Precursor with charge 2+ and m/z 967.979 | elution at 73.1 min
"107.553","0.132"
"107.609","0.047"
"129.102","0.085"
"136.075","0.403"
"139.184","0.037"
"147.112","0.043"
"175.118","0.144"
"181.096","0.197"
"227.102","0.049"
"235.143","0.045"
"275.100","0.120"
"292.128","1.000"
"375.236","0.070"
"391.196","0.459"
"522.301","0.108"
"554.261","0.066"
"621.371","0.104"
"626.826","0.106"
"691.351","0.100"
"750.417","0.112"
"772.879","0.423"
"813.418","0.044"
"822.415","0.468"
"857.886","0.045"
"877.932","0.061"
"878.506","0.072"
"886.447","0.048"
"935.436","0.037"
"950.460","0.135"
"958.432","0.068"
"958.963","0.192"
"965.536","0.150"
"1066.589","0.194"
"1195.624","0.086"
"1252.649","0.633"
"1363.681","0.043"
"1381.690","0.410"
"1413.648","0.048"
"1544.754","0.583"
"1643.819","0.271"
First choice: YQVYEGETSKEVFSLR 99%
Formula: C87H131N21O29 | Theoretical neutral mass: 1933.9422 Da | Bonds covered: 14 of 15 | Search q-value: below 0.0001 | Observed mass: 1933.943 Da | Order taken from the database: S14-L15
Annotated peaks:
"107.553","0.132" n/a
"107.609","0.047" n/a
"129.102","0.085" n/a
"136.075","0.403" Y immonium
"139.184","0.037" n/a
"147.112","0.043" n/a
"175.118","0.144" y1
"181.096","0.197" n/a
"227.102","0.049" n/a
"235.143","0.045" n/a
"275.100","0.120" b2-NH3
"292.128","1.000" b2
"375.236","0.070" y3
"391.196","0.459" b3
"522.301","0.108" y4
"554.261","0.066" b4
"621.371","0.104" y5
"626.826","0.106" y11(2+)
"691.351","0.100" y12(2+)
"750.417","0.112" y6
"772.879","0.423" y13(2+)
"813.418","0.044" y14-H2O(2+)
"822.415","0.468" y14(2+)
"857.886","0.045" n/a
"877.932","0.061" y15-NH3(2+)
"878.506","0.072" y7
"886.447","0.048" y15(2+)
"935.436","0.037" n/a
"950.460","0.135" n/a
"958.432","0.068" n/a
"958.963","0.192" parent-H2O(2+)
"965.536","0.150" y8
"1066.589","0.194" y9
"1195.624","0.086" y10
"1252.649","0.633" y11
"1363.681","0.043" y12-H2O
"1381.690","0.410" y12
"1413.648","0.048" b12
"1544.754","0.583" y13
"1643.819","0.271" y14

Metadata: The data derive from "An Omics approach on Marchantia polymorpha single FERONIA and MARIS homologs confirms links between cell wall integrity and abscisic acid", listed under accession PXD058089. Derived from Marchantia polymorpha. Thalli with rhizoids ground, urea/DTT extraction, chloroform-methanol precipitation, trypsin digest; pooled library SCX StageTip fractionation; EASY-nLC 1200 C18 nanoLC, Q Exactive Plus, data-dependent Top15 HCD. Conditions of this sample: run type: fraction series; material: thallus with rhizoids; pooled conditions: Tak-1, Tak-2, Mpfer-1, Mpmri-1; extract: strong cation exchange fractionation; fraction: SCX fraction 8. The digesting enzyme was trypsin. Mass spectrometer: Q Exactive Plus. Fragmentation method: HCD.